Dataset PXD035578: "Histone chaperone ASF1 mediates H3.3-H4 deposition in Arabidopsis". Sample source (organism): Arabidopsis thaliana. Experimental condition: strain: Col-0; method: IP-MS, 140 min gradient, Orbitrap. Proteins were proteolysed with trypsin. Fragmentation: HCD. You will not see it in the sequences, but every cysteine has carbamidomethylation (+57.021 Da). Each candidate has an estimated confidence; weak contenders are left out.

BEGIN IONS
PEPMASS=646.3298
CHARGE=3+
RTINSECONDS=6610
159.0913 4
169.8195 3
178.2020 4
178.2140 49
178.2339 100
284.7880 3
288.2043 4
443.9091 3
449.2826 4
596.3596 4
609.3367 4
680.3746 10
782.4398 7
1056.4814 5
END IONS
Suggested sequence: HLVVFWVSCEAGTYIR
Estimated confidence: probable
Alternatives: none found
Calculated monoisotopic mass: 1935.9665 Da
Precursor error: +0.5 ppm
Explained intensity: 19%
Residues the ladder does not order: H1-F5, S8-E10, G12-Y14, I15-R16
Interpreted peaks:
680.37 → y6
782.44 → b6
1056.48 → y9
288.20 → y2
159.09 → imm(W)
609.34 → y5
596.36 → b5